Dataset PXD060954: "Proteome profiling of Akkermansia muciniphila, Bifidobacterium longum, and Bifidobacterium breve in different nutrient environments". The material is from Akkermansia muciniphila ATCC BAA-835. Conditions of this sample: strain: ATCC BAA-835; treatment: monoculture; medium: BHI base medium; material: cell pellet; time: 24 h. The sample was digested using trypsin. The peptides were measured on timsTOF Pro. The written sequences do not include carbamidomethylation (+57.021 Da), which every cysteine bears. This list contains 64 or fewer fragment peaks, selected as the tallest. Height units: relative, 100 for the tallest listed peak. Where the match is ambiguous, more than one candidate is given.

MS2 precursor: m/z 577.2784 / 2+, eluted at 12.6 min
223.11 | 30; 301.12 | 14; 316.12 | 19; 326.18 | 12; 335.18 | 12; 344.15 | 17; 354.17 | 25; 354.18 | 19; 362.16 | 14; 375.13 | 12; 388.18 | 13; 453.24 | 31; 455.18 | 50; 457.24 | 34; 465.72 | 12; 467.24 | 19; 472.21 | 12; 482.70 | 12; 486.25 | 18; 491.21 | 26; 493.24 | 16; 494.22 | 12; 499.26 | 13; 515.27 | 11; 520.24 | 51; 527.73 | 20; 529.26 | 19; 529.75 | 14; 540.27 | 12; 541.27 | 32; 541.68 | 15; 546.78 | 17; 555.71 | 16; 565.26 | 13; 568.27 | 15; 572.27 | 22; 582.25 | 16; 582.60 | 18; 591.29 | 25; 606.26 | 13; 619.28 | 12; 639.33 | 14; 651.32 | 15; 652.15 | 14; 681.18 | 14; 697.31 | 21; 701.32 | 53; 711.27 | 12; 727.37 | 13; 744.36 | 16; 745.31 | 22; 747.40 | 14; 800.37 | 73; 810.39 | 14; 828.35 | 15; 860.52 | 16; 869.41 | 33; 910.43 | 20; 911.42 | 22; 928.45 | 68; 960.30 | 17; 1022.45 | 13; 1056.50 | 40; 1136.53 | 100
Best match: PQQVEDFYK 99%
Mods: none
Calculated mass: 1152.5451 Da
Precursor mass error: -2.5 ppm
Matched intensity: 36%
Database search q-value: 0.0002
Assignments:
a3 326.18
VED internal 344.15
b3 354.18
b4 453.24
y3 457.24
y8-NH3 2+ 520.24
b5-NH3 565.26
p-H2O 2+ 568.27
y4 572.27
b6 697.31
y5 701.32
y6 800.37
y7-H2O 910.43
y7-NH3 911.42
y7 928.45
y8 1056.50